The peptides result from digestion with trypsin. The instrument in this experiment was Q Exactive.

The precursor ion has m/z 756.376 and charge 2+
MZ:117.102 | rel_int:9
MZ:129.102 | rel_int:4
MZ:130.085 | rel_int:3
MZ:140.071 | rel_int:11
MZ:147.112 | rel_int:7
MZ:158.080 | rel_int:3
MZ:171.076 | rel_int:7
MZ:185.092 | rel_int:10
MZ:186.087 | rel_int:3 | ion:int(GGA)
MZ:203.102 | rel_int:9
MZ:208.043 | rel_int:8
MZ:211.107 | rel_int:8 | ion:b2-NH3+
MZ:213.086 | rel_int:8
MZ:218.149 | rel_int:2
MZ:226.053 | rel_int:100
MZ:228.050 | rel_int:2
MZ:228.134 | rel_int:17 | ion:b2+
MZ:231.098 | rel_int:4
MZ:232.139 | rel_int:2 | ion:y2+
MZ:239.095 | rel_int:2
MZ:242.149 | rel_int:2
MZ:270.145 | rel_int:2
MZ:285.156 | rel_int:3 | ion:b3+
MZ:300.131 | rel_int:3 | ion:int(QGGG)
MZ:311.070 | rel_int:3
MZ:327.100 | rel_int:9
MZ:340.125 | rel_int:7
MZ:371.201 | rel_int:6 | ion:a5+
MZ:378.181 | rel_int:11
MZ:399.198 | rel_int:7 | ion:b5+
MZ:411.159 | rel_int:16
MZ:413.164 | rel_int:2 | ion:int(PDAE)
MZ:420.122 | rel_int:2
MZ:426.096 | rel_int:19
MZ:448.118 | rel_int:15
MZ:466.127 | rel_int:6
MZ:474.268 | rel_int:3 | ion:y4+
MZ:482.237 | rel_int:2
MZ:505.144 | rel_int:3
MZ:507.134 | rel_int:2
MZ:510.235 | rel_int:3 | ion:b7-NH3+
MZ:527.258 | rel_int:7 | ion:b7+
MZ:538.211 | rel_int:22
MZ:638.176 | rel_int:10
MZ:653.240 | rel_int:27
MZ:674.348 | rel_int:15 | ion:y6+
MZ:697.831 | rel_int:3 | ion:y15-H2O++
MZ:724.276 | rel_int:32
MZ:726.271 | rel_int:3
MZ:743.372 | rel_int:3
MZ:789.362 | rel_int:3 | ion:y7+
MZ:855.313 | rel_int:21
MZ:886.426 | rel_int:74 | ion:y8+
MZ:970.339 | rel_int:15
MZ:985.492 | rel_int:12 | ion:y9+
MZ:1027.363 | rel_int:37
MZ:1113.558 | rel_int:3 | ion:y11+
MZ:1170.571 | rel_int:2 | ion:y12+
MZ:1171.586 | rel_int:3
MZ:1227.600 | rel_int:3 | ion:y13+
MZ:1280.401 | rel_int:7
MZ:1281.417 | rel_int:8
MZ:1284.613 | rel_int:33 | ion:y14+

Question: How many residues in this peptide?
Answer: It has 16 residues.

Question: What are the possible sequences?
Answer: VQGGGGAVPDAELEGR
Probability: 99%
Alternative assignments: n/a

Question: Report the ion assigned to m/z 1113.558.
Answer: The peak at m/z 1113.558 is assigned to y11+, which represents the last 11 residues (GAVPDAELEGR), charge 1+.

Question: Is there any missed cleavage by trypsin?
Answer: No, none.

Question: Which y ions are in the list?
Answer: y2, y4, y6, y7, y8, y9, y11, y12, y13 and y14.